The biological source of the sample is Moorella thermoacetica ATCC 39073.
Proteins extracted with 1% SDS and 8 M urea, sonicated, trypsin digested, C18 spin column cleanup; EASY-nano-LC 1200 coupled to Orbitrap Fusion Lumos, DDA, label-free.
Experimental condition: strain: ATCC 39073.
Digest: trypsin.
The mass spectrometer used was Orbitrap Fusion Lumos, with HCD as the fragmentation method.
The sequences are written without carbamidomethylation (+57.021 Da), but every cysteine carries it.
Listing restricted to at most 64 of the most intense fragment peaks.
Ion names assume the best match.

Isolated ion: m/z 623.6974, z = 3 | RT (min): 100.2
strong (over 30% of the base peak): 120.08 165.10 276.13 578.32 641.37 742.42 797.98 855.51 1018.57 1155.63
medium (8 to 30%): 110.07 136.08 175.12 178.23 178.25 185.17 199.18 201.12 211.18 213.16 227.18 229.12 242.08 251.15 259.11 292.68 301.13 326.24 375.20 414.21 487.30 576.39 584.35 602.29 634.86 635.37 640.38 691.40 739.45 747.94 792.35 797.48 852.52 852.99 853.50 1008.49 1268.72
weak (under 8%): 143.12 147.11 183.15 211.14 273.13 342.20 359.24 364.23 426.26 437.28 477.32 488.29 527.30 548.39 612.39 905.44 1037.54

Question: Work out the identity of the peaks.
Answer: {"y1": 175.12, "y3": 359.24, "y5": 487.30, "y6": 584.35, "y6^2+": 292.68, "y7": 641.37, "y8": 742.42, "y9": 855.51, "y10": 1018.57, "y11": 1155.63, "y11^2+": 578.32, "y12": 1268.72, "y12^2+": 634.86, "y13^2+": 691.40, "y14^2+": 747.94, "y15^2+": 797.48, "b2": 276.13, "b3": 375.20, "b4": 488.29, "b7^2+": 426.26, "y16-NH3^2+": 852.99, "b2-NH3": 259.11, "int VL-CO": 185.17, "int LI-CO": 199.18, "int VL": 213.16, "int LI": 227.18, "int LH": 251.15, "int HY-CO": 273.13, "int HY": 301.13, "int VLI": 326.24, "int ILH": 364.23, "int LHY": 414.21, "int LILH": 477.32, "int ILHY": 527.30, "imm(H)": 110.07, "imm(F)": 120.08, "imm(Y)": 136.08, "y15^2+ isotope": 797.98, "y16-NH3^2+ isotope": 853.50}

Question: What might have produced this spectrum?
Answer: FQVLILHYLTGPGAALR
Probability: 99%
Lower-ranked matches: none

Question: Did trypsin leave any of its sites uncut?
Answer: None present.

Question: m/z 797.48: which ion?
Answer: m/z 797.48, ion y15^2+, the last 15 residues (VLILHYLTGPGAALR), charge 2+.

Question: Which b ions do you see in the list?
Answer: b2, b3, b4 and b7.